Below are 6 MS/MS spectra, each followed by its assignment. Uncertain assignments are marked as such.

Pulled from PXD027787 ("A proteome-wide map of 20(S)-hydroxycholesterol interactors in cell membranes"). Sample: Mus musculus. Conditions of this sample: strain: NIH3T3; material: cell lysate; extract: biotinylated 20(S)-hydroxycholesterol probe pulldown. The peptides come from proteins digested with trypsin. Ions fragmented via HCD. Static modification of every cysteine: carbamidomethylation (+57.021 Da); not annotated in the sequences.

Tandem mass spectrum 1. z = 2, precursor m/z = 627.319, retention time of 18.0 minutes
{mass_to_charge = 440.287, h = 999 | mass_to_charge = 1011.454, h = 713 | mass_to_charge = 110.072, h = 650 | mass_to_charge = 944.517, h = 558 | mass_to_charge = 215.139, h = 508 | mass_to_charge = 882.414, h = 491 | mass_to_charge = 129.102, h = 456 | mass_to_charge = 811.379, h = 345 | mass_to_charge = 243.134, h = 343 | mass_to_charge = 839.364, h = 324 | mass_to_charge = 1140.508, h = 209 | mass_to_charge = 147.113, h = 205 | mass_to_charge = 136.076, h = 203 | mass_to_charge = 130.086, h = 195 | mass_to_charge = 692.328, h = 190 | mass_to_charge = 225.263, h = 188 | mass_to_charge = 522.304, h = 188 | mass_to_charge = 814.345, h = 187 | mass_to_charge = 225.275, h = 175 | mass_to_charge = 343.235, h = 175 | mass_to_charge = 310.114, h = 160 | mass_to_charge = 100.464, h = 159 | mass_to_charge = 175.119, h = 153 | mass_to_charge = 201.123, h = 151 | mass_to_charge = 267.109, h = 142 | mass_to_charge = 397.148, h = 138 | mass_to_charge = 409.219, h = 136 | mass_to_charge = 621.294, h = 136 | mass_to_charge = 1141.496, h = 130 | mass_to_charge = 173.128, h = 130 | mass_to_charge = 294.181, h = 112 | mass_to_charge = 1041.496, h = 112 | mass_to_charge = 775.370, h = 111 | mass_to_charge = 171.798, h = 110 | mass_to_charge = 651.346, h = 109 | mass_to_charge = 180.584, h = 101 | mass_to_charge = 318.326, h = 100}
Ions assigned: H immonium = 110.072 | y1-H2O = 129.102 | y1-NH3 = 130.086 | y1 = 147.113 | int(PPV) = 294.181 | b2 = 310.114 | y3 = 343.235 | b3 = 397.148 | y4 = 440.287 | b7 = 814.345 | y9 = 944.517
Shortlist:
* [+43.0058]-EHSAFQAPPVK, probability 55%

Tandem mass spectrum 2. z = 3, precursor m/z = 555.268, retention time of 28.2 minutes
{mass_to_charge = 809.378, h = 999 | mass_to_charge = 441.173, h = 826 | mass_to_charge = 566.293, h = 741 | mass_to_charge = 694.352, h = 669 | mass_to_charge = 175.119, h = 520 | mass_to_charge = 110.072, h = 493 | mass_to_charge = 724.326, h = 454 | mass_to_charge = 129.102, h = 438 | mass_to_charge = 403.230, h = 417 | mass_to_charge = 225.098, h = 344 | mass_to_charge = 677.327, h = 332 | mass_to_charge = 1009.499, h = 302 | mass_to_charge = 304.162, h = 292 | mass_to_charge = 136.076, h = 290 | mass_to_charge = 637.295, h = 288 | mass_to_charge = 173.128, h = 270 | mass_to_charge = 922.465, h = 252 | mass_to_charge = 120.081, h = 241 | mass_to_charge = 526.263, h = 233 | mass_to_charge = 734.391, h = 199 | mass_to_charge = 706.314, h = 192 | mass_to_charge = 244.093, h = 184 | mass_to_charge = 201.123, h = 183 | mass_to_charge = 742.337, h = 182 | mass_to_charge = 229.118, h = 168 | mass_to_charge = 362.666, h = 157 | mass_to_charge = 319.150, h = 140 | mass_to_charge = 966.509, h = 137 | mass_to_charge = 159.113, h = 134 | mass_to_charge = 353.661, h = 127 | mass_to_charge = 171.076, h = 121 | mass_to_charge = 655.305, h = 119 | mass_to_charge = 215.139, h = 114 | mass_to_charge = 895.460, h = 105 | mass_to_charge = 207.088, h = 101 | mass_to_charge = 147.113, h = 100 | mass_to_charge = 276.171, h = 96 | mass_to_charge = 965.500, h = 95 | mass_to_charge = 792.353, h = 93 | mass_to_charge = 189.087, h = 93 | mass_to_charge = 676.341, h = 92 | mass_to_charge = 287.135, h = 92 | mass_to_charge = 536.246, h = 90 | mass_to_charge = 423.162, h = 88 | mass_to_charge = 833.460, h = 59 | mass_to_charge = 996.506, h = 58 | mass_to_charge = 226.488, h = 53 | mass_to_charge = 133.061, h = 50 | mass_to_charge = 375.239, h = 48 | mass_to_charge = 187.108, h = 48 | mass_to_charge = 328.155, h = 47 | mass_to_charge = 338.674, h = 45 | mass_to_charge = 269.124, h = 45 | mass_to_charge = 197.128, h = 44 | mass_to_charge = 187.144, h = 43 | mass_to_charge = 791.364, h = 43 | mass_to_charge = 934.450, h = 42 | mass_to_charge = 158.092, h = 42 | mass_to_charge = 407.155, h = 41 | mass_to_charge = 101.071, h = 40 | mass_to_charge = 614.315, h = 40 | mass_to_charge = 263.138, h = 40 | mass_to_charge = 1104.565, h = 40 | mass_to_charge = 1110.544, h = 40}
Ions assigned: Q immonium = 101.071 | H immonium = 110.072 | Y immonium = 136.076 | y1-NH3 = 158.092 | int(ST-H2O) = 171.076 | int(SL-CO) = 173.128 | y1 = 175.119 | int(IT-CO) = 187.144 | int(ST) = 189.087 | int(IT-H2O) = 197.128 | int(SL) = 201.123 | b2-H2O = 207.088 | int(IT) = 215.139 | b2 = 225.098 | int(DI) = 229.118 | int(DQ) = 244.093 | int(YV) = 263.138 | y2-NH3 = 287.135 | y2 = 304.162 | b6-H2O++ = 319.150 | b6++ = 328.155 | y5-H2O++ = 338.674 | b7-H2O++ = 362.666 | y3 = 403.230 | int(DQY) = 407.155 | b4-H2O = 423.162 | b4 = 441.173 | b5-H2O = 536.246 | y4 = 566.293 | b6-H2O = 637.295 | b6 = 655.305 | y5-H2O = 676.341 | y5-NH3 = 677.327 | y5 = 694.352 | b7-H2O = 724.326 | b7 = 742.337 | y6-H2O = 791.364 | y6-NH3 = 792.353 | y6 = 809.378 | y7 = 922.465 | y8 = 1009.499 | y9 = 1110.544
Shortlist:
* HSTDITSLDQYVER, probability 99%

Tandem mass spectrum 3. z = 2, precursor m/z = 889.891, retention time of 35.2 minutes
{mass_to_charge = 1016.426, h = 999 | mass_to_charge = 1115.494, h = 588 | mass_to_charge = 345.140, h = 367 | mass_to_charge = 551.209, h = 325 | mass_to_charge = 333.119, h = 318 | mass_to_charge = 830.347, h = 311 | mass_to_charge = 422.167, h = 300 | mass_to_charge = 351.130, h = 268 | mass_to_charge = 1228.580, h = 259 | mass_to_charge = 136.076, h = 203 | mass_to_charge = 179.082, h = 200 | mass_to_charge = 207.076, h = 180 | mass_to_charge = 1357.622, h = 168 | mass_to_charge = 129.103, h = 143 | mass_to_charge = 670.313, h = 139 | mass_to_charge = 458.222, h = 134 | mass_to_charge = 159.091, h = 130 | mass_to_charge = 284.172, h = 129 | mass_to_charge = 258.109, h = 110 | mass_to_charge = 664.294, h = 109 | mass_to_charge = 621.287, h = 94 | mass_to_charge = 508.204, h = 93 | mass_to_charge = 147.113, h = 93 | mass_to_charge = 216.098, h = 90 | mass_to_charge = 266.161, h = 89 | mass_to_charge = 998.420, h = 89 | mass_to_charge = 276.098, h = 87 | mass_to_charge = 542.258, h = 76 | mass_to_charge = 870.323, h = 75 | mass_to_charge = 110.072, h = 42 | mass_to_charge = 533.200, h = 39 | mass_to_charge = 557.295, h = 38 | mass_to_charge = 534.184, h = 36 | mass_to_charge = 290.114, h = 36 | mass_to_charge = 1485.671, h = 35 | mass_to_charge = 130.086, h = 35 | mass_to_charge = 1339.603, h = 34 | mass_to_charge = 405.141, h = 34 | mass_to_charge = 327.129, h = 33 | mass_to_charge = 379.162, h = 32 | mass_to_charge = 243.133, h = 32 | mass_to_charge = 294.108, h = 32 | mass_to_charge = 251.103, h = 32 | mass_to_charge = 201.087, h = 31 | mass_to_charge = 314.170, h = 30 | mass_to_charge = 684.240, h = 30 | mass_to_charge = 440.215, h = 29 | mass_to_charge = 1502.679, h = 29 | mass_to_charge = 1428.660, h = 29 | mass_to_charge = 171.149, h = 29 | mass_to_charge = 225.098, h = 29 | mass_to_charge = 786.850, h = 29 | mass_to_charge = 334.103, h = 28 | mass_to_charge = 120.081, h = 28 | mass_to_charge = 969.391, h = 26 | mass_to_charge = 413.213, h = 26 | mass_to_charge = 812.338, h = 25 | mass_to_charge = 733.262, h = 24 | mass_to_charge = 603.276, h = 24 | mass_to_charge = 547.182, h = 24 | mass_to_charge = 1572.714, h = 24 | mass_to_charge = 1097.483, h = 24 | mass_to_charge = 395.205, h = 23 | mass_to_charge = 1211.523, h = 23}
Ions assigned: H immonium = 110.072 | y1-H2O = 129.103 | y1-NH3 = 130.086 | Y immonium = 136.076 | y1 = 147.113 | W immonium = 159.091 | a1 = 179.082 | int(AE) = 201.087 | b1 = 207.076 | int(SGA) = 216.098 | int(EL) = 243.133 | int(QE) = 258.109 | y2-H2O = 266.161 | b2-H2O = 276.098 | y2 = 284.172 | b2 = 294.108 | int(AEL) = 314.170 | b3-H2O = 333.119 | int(SGAE) = 345.140 | b3 = 351.130 | y3-H2O = 395.205 | y3 = 413.213 | b4 = 422.167 | b5-H2O = 533.200 | y4 = 542.258 | int(CQEE) = 547.182 | b5 = 551.209 | b6 = 664.294 | y5 = 670.313 | y6-H2O = 812.338 | y6 = 830.347 | y7-H2O = 998.420 | y7 = 1016.426 | y8-H2O = 1097.483 | y8 = 1115.494 | y9 = 1228.580 | y10-H2O = 1339.603 | y10 = 1357.622 | y11 = 1428.660 | y12 = 1485.671 | y13 = 1572.714
Shortlist:
* [+43.0058]-YSGAELVWCQEEHK, probability 85%

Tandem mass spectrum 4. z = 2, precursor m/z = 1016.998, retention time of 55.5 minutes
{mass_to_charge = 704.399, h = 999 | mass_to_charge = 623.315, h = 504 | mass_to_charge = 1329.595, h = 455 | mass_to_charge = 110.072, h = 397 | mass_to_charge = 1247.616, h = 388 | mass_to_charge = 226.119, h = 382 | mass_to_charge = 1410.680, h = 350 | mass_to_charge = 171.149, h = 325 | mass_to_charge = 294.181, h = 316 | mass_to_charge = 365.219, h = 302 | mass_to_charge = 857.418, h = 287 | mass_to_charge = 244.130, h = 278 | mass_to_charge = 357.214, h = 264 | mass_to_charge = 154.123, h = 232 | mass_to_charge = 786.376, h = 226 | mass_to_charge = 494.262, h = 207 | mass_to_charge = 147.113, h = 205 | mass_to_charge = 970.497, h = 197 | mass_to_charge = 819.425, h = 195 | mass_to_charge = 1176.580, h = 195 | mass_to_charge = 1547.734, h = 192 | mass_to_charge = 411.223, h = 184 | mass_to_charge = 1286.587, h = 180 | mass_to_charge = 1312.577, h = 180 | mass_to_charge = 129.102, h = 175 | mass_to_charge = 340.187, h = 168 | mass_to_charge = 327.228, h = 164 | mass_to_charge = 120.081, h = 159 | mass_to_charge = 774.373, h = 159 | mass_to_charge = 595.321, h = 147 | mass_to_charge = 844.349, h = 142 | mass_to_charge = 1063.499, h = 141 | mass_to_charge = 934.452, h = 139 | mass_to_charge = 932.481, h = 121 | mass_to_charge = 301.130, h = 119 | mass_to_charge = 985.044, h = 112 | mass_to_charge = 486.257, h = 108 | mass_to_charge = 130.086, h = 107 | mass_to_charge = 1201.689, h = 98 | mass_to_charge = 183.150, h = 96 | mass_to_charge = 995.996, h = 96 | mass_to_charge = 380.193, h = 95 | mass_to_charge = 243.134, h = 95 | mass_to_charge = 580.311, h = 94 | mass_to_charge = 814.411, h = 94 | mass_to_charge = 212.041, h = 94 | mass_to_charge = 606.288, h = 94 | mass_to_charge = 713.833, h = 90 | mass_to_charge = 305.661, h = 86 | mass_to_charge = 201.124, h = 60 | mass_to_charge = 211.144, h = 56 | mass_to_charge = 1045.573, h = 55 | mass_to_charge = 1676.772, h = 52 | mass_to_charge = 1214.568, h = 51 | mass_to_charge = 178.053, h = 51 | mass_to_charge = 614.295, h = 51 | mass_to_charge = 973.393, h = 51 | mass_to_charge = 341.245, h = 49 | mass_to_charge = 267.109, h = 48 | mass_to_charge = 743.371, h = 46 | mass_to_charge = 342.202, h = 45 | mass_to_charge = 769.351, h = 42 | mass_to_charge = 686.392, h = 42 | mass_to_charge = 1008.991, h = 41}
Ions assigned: H immonium = 110.072 | F immonium = 120.081 | y1-H2O = 129.102 | y1-NH3 = 130.086 | y1 = 147.113 | int(PL-CO) = 183.150 | int(PL) = 211.144 | b2-H2O = 226.119 | int(LE) = 243.134 | b2 = 244.130 | int(EH) = 267.109 | y2 = 294.181 | int(HY) = 301.130 | int(PLE) = 340.187 | int(VLE) = 342.202 | b3 = 357.214 | y3 = 365.219 | int(LEH) = 380.193 | int(PLEA) = 411.223 | b4 = 486.257 | y4 = 494.262 | a5 = 595.321 | b5 = 623.315 | y6-H2O = 686.392 | y6 = 704.399 | b12++ = 713.833 | y13++ = 774.373 | b6 = 786.376 | y7 = 819.425 | b7 = 857.418 | y8 = 934.452 | b8 = 970.497 | y9 = 1063.499 | y10 = 1176.580 | b10 = 1214.568 | y11 = 1247.616 | b11 = 1329.595 | y12 = 1410.680 | y13 = 1547.734 | y14 = 1676.772
Shortlist:
* [+43.0058]-TVLEHYALEDDPLEAFK, probability 85%

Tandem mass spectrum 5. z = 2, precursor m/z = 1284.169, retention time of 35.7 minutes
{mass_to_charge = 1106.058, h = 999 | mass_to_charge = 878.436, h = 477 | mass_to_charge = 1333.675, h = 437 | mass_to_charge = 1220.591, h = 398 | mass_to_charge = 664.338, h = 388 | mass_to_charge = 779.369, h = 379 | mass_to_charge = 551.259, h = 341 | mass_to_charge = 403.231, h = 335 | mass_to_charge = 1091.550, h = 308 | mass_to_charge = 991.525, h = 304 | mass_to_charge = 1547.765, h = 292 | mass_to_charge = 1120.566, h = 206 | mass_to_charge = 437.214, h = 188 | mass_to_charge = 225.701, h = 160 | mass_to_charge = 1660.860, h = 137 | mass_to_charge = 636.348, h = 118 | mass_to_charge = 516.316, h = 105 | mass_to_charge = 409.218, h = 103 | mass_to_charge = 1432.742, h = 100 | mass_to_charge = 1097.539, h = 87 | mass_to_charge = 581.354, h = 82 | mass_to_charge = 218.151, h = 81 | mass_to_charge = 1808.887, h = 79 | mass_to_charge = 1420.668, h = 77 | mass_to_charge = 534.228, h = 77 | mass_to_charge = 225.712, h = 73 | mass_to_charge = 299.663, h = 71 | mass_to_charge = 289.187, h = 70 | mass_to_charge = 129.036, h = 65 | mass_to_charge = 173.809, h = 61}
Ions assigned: a4 = 409.218 | b4 = 437.214 | b5-NH3 = 534.228 | b5 = 551.259 | a6 = 636.348 | b6 = 664.338 | b7 = 779.369 | b8 = 878.436 | b9 = 991.525 | b10 = 1120.566 | b13 = 1420.668
Shortlist:
* LGEHNIN[+0.9840]VLEGNEQFVNSAKIIK, probability 90%

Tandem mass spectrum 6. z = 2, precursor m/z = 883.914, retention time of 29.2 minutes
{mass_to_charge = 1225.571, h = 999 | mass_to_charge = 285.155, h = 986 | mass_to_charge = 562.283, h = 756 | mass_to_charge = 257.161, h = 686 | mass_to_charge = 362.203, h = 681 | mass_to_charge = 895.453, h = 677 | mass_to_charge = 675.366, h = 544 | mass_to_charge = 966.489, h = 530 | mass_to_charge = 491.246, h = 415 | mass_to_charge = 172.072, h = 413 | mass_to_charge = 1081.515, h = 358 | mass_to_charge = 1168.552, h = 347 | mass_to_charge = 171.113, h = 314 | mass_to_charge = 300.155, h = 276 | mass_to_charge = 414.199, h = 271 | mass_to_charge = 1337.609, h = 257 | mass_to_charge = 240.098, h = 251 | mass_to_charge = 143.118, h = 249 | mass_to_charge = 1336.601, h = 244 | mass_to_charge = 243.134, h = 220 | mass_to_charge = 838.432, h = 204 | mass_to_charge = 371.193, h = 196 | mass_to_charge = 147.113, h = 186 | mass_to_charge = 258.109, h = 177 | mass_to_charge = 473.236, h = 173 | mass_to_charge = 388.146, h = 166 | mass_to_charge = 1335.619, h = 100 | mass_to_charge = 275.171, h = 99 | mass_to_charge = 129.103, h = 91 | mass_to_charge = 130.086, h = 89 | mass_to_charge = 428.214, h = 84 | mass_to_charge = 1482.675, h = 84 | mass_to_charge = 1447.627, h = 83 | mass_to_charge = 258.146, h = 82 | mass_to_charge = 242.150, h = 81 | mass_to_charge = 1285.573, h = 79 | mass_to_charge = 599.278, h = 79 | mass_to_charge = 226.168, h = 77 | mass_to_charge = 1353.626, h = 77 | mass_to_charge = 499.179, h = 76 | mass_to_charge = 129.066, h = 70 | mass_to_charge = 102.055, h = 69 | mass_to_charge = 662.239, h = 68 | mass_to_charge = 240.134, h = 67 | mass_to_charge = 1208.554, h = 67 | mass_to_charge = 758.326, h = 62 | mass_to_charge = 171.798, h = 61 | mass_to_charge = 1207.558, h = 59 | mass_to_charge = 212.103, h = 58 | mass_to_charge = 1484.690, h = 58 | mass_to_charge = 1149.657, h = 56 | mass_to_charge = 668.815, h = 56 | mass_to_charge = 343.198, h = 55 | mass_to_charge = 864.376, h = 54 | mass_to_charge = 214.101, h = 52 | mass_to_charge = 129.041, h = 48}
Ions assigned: E immonium = 102.055 | int(AG) = 129.066 | y1-H2O = 129.103 | y1-NH3 = 130.086 | int(GL-CO) = 143.118 | y1 = 147.113 | int(GL) = 171.113 | b2 = 172.072 | int(EQ-H2O) = 240.098 | int(LE) = 243.134 | a3 = 257.161 | int(EQ) = 258.109 | y2-NH3 = 258.146 | y2 = 275.171 | b3 = 285.155 | int(GLE) = 300.155 | y3 = 362.203 | int(LEQ) = 371.193 | int(QGSD) = 388.146 | b4 = 414.199 | int(GLEQ) = 428.214 | y4-H2O = 473.236 | y4 = 491.246 | y5 = 562.283 | b6 = 599.278 | y6 = 675.366 | y7 = 838.432 | y8 = 895.453 | y9 = 966.489 | y10 = 1081.515 | y11 = 1168.552 | y12-H2O = 1207.558 | y12-NH3 = 1208.554 | y12 = 1225.571 | y13-H2O = 1335.619 | y13-NH3 = 1336.601 | y13-NH3 13C = 1337.609 | y13 = 1353.626 | y14 = 1482.675
Shortlist:
* [+43.0058]-AGLEQGSDAGYLAESQK, probability 85%